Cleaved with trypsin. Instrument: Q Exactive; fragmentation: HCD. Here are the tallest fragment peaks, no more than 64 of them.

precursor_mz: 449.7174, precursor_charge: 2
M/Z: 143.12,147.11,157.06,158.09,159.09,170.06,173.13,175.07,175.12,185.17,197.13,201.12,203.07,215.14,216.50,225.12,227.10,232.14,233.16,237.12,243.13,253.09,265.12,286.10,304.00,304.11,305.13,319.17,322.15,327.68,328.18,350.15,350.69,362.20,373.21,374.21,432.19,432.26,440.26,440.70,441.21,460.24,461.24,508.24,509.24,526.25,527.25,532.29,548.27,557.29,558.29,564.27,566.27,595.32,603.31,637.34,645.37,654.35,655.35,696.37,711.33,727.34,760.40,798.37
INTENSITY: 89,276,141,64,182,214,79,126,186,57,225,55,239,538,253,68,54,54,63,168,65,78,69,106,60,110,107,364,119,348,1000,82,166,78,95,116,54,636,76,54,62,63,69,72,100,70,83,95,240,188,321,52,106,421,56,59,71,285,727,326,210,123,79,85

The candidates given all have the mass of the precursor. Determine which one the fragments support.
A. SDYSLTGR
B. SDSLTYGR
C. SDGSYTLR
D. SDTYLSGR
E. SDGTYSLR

D, peptide SDTYLSGR.

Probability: 99%
Peak identities: 175.12 y1, 232.14 y2, 319.17 y3, 432.26 y4, 595.32 y5, 696.37 y6, 203.07 b2, 304.11 b3, 158.09 y1-NH3, 286.10 b3-H2O, 175.07 a2
Another precursor seems to contribute: ELPPSPEK [z=2] - 147.11 y1, 243.13 b2, 373.21 y3, 460.24 y4, 557.29 y5, 654.35 y6